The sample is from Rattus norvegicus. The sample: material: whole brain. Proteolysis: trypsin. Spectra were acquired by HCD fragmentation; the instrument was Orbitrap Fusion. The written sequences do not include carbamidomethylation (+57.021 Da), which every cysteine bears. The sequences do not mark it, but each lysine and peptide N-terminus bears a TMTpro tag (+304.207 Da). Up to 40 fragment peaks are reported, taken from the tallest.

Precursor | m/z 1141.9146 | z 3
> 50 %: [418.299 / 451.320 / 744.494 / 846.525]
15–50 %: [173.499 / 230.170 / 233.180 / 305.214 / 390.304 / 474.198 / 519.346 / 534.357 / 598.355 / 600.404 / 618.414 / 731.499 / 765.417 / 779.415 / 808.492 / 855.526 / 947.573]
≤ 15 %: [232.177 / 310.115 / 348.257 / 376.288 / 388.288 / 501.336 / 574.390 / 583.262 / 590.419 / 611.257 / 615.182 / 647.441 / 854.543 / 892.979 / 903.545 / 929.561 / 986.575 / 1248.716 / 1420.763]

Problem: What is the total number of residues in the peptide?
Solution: Length: 24 residues.

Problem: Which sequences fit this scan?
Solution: LTVIDTPGFGDHINNENCWQPIM(ox)K, 99%

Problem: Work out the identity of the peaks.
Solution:
y1 +K: 451.320
y2 +M(ox): 598.355
y4 +PI: 808.492
b1 +L: 418.299
b2 +T: 519.346
b3 +V: 618.414
b4 +I: 731.499
b5 +D: 846.525
b6 +T: 947.573
b9 +PGF: 1248.716
b11 +GD: 1420.763
b12^2 +H: 779.415
b14^2 +IN: 892.979
y2-CH4SO: 534.357
y3-CH4SO: 647.441
y4-CH4SO: 744.494
b2-H2O: 501.336
b3-H2O: 600.404
b6-H2O: 929.561
a1: 390.304
a3: 590.419
internal-GDH: 310.115
internal-PGFGD: 474.198
internal-PGFGDH: 611.257
whole tag: 305.214